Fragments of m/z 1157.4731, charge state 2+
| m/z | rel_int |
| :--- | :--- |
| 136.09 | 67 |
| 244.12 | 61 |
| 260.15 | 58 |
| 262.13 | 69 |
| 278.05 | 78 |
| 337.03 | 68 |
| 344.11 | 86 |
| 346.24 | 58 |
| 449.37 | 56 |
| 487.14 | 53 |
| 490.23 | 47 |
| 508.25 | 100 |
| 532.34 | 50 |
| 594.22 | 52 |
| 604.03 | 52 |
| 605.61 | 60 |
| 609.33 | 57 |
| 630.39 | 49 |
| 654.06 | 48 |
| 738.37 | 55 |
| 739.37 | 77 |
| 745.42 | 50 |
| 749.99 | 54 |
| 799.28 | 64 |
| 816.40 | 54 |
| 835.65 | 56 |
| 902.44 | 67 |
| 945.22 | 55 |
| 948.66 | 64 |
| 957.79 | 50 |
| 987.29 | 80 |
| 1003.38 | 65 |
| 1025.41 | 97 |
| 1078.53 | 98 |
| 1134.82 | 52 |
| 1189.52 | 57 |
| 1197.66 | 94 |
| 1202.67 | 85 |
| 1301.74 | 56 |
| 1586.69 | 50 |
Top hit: YNQTSSQNEDM[Oxidation]DFETFVDK
Confidence: 90%
Precursor error: -2.7 ppm
Explained intensity: 20%
Backbone bonds with an ion: 6 of 18
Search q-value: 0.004
Protein match: Uncharacterized protein (Tery_3159, Q10ZN7)
Protein positions: 105-123
Taxon: Trichodesmium erythraeum
Neutral mass: 2312.932 Da
Order not shown by the fragments: Y1-N2, Q3-S5, S6-F13, F16-V17, D18-K19
Fragment annotation:
* 260.15 = b(2)-H2O
* 262.13 = y(2)
* 278.05 = b(2)
* 490.23 = b(4)-NH3 or y(4)-H2O
* 508.25 = y(4)
* 594.22 = b(5)
* 609.33 = y(5)
* 738.37 = y(6)

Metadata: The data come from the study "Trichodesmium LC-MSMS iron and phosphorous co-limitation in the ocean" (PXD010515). Biological source: Trichodesmium erythraeum IMS101. Recorded for this sample: strain: IMS101. The protease used was trypsin. MS/MS acquired on Orbitrap Fusion. Fragments were measured at unit resolution, so match them within 0.5 m/z.